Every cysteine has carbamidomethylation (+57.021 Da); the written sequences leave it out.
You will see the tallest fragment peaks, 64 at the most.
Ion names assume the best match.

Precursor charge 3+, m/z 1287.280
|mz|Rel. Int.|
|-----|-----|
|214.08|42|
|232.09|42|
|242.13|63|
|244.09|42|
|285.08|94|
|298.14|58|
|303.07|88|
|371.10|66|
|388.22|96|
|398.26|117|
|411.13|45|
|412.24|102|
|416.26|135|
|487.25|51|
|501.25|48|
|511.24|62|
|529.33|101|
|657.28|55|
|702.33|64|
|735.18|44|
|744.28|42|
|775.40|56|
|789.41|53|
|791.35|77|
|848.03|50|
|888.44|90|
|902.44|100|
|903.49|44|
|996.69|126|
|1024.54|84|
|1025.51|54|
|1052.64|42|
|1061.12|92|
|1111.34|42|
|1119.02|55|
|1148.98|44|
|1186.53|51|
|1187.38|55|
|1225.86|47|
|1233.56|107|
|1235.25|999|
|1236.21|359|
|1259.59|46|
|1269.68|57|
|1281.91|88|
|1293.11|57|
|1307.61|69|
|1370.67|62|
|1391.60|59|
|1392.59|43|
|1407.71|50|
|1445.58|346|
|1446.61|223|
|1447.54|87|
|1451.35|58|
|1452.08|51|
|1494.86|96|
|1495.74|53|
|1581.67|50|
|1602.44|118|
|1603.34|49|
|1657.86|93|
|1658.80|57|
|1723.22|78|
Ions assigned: 214.08 b3-H2O; 232.09 b3; 242.13 y2; 244.09 y5++; 285.08 b4-H2O; 303.07 b4; 388.22 a5; 398.26 b5-H2O; 416.26 b5; 487.25 y5; 501.25 a6; 511.24 b6-H2O; 529.33 b6; 657.28 b7; 702.33 y7; 744.28 b8; 789.41 y8; 848.03 y16++; 902.44 y9; 903.49 y9 isotope; 996.69 y19++; 1024.54 b29+++; 1061.12 y20++; 1119.02 y21++; 1233.56 y12; 1235.25 y23++; 1259.59 b13-NH3; 1293.11 y24++; 1391.60 b14; 1392.59 b14 isotope; 1407.71 y26++; 1445.58 y14; 1446.61 y14 isotope; 1451.35 y27++; 1494.86 y28++; 1581.67 y15; 1602.44 y30++
Proposed sequence: SGSALLQSQSSTEDPK[Label:13C(6)15N(2)]DEPAELK[Label:13C(6)15N(2)]PDSEDLSSQSSASK[Label:13C(6)15N(2)] (0.99)
Elemental formula: C138[13C]18H255N37[15N]6O69 | Monoisotopic mass: 3858.8193 Da | Backbone bonds with an ion: 23 of 36 | Organism: Homo sapiens

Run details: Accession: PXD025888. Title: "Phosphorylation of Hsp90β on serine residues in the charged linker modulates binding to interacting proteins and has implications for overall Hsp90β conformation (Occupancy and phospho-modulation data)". The sample was taken from Homo sapiens. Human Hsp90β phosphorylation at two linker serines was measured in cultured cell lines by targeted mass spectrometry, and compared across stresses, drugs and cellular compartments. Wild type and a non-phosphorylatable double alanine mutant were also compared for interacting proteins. MS used: Orbitrap Fusion. MS2 resolution: low (0.5 m/z tolerance).